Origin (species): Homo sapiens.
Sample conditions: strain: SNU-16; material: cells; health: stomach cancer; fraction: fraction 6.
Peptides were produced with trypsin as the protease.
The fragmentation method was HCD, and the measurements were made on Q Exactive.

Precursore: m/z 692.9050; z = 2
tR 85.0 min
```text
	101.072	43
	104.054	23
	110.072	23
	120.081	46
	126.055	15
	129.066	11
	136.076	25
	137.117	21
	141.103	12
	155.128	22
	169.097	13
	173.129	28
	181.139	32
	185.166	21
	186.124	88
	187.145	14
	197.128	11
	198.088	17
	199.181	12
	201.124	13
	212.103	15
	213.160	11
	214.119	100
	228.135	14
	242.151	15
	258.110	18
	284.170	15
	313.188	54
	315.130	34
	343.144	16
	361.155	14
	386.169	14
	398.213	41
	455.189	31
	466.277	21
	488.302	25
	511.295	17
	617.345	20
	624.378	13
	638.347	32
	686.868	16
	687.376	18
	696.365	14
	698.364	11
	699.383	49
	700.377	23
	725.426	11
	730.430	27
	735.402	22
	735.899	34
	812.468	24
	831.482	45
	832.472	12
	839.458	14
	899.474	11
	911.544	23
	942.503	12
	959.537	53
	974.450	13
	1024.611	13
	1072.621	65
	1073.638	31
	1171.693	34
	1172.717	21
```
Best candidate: NVVLQTLEGHLR(+6)
Posterior probability: 0.99
Other possibilities: -
Modified residues: a heavy SILAC label on R12
Calculated monoisotopic mass: 1383.7930 Da
Explained intensity: 41%
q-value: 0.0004
Protein: Flotillin-2 (FLOT2, Q14254)
Measured neutral mass: 1383.795 Da
Order taken from the database: N1-V2, G9-L11
Assignments:
```text
	101.072	43 = imm. Q
	104.054	23 = n/a
	110.072	23 = imm. H
	120.081	46 = n/a
	126.055	15 = n/a
	129.066	11 = n/a
	136.076	25 = n/a
	137.117	21 = n/a
	141.103	12 = n/a
	155.128	22 = n/a
	169.097	13 = n/a
	173.129	28 = n/a
	181.139	32 = y(1)
	185.166	21 = n/a
	186.124	88 = a(2)
	187.145	14 = n/a
	197.128	11 = n/a
	198.088	17 = n/a
	199.181	12 = n/a
	201.124	13 = n/a
	212.103	15 = n/a
	213.160	11 = n/a
	214.119	100 = b(2)
	228.135	14 = n/a
	242.151	15 = n/a
	258.110	18 = n/a
	284.170	15 = n/a
	313.188	54 = b(3)
	315.130	34 = n/a
	343.144	16 = n/a
	361.155	14 = n/a
	386.169	14 = n/a
	398.213	41 = n/a
	455.189	31 = n/a
	466.277	21 = n/a
	488.302	25 = y(4)
	511.295	17 = n/a
	617.345	20 = y(5)
	624.378	13 = n/a
	638.347	32 = b(6)-NH3
	686.868	16 = n/a
	687.376	18 = n/a
	696.365	14 = n/a
	698.364	11 = n/a
	699.383	49 = n/a
	700.377	23 = n/a
	725.426	11 = n/a
	730.430	27 = y(6)
	735.402	22 = n/a
	735.899	34 = n/a
	812.468	24 = n/a
	831.482	45 = y(7)
	832.472	12 = n/a
	839.458	14 = n/a
	899.474	11 = n/a
	911.544	23 = n/a
	942.503	12 = y(8)-NH3
	959.537	53 = y(8)
	974.450	13 = n/a
	1024.611	13 = n/a
	1072.621	65 = y(9)
	1073.638	31 = n/a
	1171.693	34 = y(10)
	1172.717	21 = n/a
```